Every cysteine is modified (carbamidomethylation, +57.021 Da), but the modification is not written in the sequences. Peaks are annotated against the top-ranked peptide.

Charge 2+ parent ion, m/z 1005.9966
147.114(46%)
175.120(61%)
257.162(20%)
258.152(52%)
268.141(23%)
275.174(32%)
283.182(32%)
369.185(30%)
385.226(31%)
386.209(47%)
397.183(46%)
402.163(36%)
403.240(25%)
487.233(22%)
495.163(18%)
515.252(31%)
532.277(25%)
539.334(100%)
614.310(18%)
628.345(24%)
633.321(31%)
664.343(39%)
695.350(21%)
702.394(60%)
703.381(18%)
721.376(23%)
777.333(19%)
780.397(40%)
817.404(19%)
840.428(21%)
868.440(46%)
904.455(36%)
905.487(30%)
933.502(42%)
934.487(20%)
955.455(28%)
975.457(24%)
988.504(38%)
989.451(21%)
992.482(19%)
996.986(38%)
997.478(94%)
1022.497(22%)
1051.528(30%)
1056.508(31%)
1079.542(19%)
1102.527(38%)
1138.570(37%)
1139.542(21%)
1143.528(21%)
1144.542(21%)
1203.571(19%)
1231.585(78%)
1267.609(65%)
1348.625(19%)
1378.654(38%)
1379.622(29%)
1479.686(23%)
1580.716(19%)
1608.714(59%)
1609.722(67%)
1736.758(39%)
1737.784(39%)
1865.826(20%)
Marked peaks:
mz,ion
147.114,y1
257.162,y2-H2O
268.141,b2
275.174,y2
369.185,a3
386.209,y3-NH3
397.183,b3
515.252,y4-NH3
532.277,y4
633.321,y5
664.343,b6
721.376,b7
780.397,y6
868.440,b8
955.455,b9
996.986,precursor-H2O(2+)
997.478,precursor-NH3(2+)
1056.508,y8
1102.527,b10
1143.528,y9
1231.585,b11
1378.654,b12
1479.686,b13
1608.714,b14
1609.722,b14 isotope
1736.758,b15
Interpretation: (-17.03)-QREPGLGFSFEFTEQQK - probable
PTMs: cyclisation to pyroglutamate on the N-terminus
Elemental formula: C91H131N23O29
Monoisotopic mass: 2009.9483 Da
Error: +15.1 ppm
Cleavages seen: 13 of 16
From protein: Medium-chain specific acyl-CoA dehydrogenase, mitochondrial (ACADM, P11310)
Protein's organism: Homo sapiens

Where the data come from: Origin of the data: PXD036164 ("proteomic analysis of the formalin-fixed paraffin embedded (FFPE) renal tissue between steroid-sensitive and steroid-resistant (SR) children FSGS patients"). The sample was prepared from Homo sapiens. Sample details: material: kidney biopsy, formalin-fixed paraffin-embedded; clinical group: focal segmental glomerulosclerosis (children). The protease here was trypsin. The fragmentation method was HCD, and the measurements were made on Q Exactive HF.